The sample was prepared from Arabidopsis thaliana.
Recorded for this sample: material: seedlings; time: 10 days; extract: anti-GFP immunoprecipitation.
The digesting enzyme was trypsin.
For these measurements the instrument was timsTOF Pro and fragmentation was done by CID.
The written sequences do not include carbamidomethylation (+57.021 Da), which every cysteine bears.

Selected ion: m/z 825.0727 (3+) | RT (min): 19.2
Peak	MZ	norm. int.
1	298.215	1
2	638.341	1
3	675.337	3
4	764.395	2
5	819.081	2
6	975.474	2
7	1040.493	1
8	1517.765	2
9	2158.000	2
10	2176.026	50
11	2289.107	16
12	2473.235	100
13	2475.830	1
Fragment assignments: 2473.235 [parent+], 2176.026 [y20+], 2289.107 [y21+], 675.337 [y7+], 2158.000 [y20-H2O+], 819.081 [parent-H2O+++], 1517.765 [y14+], 975.474 [y18++], 298.215 [b3+]
Suggested sequence: ALLPESETDKDSQKQQPAGDSTK (low, 60%)
Measured neutral mass: 2472.196 Da